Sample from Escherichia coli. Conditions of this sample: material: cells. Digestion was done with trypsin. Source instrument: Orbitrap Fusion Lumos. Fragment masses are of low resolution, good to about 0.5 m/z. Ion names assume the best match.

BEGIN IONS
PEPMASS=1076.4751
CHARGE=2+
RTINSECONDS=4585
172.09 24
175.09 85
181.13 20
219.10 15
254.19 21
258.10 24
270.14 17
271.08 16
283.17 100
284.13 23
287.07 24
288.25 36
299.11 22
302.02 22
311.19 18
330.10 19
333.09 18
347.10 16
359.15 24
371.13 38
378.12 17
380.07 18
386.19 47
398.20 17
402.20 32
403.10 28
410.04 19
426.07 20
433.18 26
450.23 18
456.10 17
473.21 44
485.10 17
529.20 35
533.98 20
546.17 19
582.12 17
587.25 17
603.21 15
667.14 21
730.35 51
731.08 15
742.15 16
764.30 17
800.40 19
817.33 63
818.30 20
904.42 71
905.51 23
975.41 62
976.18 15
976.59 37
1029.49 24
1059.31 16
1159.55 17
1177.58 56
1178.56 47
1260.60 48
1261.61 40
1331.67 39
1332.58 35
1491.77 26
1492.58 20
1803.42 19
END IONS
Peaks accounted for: 175.09: y1; 288.25: y2; 402.20: y3; 473.21: y4; 730.35: y7; 817.33: y8; 904.42: y9; 975.41: y10; 1177.58: y12; 311.19: b2; 270.14: y2-H2O; 800.40: y8-NH3; 1159.55: y12-H2O; 1059.31: b9-NH3; 283.17: a2; 818.30: y8 iso1; 905.51: y9 iso1; 1178.56: y12 iso1
Candidate peptides:
* FYNGDC[+57.0215]AM[+15.9949]TTASSGSLANIR - 99%
Modifications: carbamidomethylation on C6 and oxidation on M8
Calculated mass: 2150.9361 Da
Backbone bonds with an ion: 10 of 19
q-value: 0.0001